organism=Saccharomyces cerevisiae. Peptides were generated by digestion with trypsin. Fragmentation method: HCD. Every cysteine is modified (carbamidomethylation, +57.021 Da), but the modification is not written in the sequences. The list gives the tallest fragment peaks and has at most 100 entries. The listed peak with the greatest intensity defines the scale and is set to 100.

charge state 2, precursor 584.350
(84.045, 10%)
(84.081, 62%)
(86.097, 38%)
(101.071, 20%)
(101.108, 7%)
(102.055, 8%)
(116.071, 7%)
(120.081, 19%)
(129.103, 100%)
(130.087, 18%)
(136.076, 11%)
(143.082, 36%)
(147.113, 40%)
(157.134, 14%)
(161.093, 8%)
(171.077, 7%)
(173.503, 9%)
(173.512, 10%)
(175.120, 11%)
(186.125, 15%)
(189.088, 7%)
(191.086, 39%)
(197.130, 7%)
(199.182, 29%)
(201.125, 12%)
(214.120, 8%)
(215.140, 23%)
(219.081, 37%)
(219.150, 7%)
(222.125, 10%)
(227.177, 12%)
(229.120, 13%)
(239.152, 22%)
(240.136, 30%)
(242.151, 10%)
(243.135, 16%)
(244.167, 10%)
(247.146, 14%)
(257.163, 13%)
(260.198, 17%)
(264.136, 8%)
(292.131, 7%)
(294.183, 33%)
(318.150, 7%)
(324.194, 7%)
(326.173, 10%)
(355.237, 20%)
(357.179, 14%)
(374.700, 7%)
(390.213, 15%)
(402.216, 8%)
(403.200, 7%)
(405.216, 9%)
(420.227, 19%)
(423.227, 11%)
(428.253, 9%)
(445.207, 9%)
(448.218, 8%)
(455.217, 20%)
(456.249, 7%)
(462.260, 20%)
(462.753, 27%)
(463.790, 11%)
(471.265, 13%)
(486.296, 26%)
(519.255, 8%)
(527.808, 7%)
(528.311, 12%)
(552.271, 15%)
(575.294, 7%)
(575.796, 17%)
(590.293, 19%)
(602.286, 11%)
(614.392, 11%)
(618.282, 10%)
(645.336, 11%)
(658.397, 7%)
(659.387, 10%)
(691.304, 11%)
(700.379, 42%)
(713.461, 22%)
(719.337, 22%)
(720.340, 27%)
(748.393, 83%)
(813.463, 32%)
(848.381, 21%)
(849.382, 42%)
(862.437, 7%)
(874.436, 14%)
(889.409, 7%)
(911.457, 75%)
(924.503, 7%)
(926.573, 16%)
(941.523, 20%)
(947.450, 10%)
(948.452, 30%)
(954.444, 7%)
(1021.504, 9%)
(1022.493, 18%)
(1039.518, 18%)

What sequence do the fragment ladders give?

The precursor ion (m/z 584.350, charge 2+) has a neutral mass of 1166.685 Da.

The y series goes from the C-terminus, and its starting value is water plus a proton (19.018):
y1 147.113: +128.095 = K
y2 244.167: +97.054 = P
y? 700.379: +456.212 = an unassigned stretch
y? 813.463: +113.084 = L/I
y? 941.523: +128.060 = Q
Interval from the last y ion to the full peptide (MH+): 226.17 = maybe L/I + L/I

b series (read from the N-terminus; start 1.007, a proton):
b2 227.177: +226.170 = maybe L/I + L/I
b3 355.237: +128.060 = Q

These singly charged ions give only part of the sequence: (226.170 Da)QL(456.212 Da)PK. L = Leu or Ile.

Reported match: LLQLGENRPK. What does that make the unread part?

226.170 Da is LL, whose residues add up to 226.168.
456.212 Da is GENR, whose residues add up to 456.208.
Peptide mass: 1166.677 Da (calculated).

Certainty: confident, 99%
What each peak is: 84.045 = imm E-H2O, 84.081 = imm K-NH3, 86.097 = imm L/I, 101.071 = imm Q, 101.108 = imm K, 102.055 = imm E, 129.103 = y1-H2O, 130.087 = y1-NH3, 147.113 = y1, 199.182 = a2, 227.177 = b2, 244.167 = y2, 355.237 = b3, 462.260 = y8-H2O++, 462.753 = y8-NH3++, 471.265 = y8++, 527.808 = y9++, 700.379 = y6, 813.463 = y7, 924.503 = y8-NH3, 941.523 = y8
Probably co-isolated: KQYPVEEFK, 2+, precursor 584.31. Ions: 257.163 = b2, 294.183 = y2, 420.227 = b3, 423.227 = y3, 552.271 = y4, 748.393 = y6, 874.436 = b7, 911.457 = y7, 1021.504 = b8, 1039.518 = y8